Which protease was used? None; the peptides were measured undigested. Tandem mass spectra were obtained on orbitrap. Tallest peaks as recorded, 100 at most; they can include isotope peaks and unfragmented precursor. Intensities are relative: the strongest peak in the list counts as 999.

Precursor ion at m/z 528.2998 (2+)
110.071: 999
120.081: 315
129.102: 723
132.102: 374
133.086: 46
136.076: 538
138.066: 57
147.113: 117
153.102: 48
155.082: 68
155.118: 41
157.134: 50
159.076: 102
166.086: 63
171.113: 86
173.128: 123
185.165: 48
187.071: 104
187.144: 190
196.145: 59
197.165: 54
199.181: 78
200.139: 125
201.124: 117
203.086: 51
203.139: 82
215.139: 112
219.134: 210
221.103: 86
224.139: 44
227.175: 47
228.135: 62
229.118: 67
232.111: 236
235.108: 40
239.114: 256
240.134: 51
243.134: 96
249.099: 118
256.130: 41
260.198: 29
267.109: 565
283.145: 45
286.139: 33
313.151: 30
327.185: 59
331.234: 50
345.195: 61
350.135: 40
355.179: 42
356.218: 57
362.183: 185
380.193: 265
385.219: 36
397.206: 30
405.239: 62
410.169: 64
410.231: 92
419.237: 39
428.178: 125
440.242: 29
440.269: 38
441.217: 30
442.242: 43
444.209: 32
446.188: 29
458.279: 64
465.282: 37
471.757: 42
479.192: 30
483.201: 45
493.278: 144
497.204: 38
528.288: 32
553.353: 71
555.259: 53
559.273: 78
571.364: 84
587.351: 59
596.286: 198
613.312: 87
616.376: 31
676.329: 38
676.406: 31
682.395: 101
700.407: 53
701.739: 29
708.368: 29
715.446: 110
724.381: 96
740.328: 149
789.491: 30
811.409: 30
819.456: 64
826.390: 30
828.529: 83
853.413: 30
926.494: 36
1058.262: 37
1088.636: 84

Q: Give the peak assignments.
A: Imm-H at 110.071; b_2 at 267.109; y_1 at 132.102; b_3 at 380.193; a_2 at 239.114; y_2 at 219.134; b_5 at 596.286; b_3-H2O at 362.183; b_4 at 493.278; b_2-H2O at 249.099; y_2-H2O at 201.124; b_6 at 724.381; b_7-H2O^2 at 410.231; b_7-H2O at 819.456; internal ILCK at 458.279; internal LCK at 345.195; internal EIL at 356.218; b_7^2 at 419.237; a_4 at 465.282; y_6 at 676.406; y_7 at 789.491

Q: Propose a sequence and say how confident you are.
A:
* HEILCKLSL	99%